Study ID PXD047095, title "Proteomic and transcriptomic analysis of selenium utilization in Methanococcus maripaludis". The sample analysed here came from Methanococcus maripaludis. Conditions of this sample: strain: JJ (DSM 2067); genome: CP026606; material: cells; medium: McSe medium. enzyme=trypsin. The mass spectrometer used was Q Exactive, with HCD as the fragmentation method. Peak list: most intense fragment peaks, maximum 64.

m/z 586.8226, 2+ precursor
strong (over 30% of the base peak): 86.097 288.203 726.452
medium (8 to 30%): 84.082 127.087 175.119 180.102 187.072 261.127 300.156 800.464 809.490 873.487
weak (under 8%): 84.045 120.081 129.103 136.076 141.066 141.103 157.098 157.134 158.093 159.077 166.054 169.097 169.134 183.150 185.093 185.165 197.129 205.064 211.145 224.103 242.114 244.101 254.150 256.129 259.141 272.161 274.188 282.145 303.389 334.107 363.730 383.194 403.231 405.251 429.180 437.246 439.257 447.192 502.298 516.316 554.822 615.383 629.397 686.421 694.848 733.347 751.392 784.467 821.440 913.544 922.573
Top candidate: GEIM(+15.99)PIIDLR
Conf.: secure
Calculated monoisotopic mass: 1171.6271 Da; Error: +3.0 ppm; Explained intensity: 70%; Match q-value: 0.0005; Measured neutral mass: 1171.631 Da
Fragment matches: imm. E-H2O (84.05), imm. L/I (86.10), y1-NH3 (158.09), a2 (159.08), y1 (175.12), int(PI-CO) (183.15), b2 (187.07), int(PI) (211.15), int(IM(+15.99)) (261.13), a3 (272.16), b3-H2O (282.15), y2 (288.20), b3 (300.16), y6++ (363.73), b4-CH4SO (383.19), y3 (403.23), y7-CH4SO++ (405.25), b4-H2O (429.18), y7++ (437.25), int(PIID) (439.26), b4 (447.19), y4 (516.32), precursor-CH4SO++ (554.82), y5 (629.40), y6 (726.45), y7-CH4SO (809.49), b8-CH4SO (821.44), y7 (873.49), y8-CH4SO (922.57)